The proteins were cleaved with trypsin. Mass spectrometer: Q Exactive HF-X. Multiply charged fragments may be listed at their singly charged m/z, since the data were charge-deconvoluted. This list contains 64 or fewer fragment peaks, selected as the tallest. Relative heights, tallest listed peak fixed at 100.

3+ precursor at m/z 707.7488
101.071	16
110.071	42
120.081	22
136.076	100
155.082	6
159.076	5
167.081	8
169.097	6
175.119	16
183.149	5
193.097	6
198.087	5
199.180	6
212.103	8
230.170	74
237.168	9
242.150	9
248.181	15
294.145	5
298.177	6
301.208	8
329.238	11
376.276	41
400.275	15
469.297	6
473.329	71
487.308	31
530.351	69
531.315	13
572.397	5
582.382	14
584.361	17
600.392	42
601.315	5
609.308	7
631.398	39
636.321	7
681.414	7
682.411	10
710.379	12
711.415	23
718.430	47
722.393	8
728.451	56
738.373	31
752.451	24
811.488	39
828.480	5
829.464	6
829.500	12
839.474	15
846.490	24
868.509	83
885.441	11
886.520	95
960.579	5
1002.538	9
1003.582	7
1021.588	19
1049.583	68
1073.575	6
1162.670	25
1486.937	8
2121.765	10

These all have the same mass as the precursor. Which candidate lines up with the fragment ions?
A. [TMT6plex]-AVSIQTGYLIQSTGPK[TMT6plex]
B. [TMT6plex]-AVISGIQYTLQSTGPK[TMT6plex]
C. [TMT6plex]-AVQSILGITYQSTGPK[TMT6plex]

A

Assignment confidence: near certain, 99%
Explained peaks: y1 (376.276); y2 (473.329); y2++ (237.168); y3 (530.351); y4 (631.398); y5 (718.430); y6 (846.490); b1 (301.208); b2 (400.275); b3 (487.308); b4 (600.392); b5 (728.451); b6 (829.500); b7 (886.520); b8 (1049.583); b9 (1162.670); y6-H2O (828.480); y6-NH3 (829.464); b3-H2O (469.297); b4-H2O (582.382); b6-H2O (811.488); b7-H2O (868.509); a4 (572.397); a8 (1021.588); internal GP (155.082); internal TG (159.076); internal IQ (242.150); imm. Q (101.071); imm. Y (136.076); cleaved tag (230.170)